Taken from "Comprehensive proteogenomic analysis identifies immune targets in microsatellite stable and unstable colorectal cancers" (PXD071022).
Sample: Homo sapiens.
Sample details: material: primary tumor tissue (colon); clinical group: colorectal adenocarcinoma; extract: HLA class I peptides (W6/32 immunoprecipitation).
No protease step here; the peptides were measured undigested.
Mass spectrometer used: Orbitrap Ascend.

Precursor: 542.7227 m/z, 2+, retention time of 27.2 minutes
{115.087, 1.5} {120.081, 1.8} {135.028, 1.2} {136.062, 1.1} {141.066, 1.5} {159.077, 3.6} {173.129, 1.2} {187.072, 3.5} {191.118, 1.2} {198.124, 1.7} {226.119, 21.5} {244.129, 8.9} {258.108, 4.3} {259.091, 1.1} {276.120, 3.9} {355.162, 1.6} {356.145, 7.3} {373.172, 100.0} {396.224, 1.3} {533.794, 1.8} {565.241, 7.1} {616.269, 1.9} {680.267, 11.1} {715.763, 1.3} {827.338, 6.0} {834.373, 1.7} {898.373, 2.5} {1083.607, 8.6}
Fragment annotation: [(120.081, "imm(F)"), (159.077, "a2"), (187.072, "b2"), (258.108, "b3"), (565.241, "y5"), (616.269, "y6-CH4SO"), (680.267, "y6"), (827.338, "y7"), (834.373, "y8-CH4SO"), (898.373, "y8")]
Assignment: GEAFDGARDM(+15.99) - probable
PTMs: oxidation on M10 | Elemental formula: C43H65N13O18S | Monoisotopic mass: 1083.4291 Da | Error: +1.6 ppm | Order not fixed by the main ion series: G1-E2, G6-M10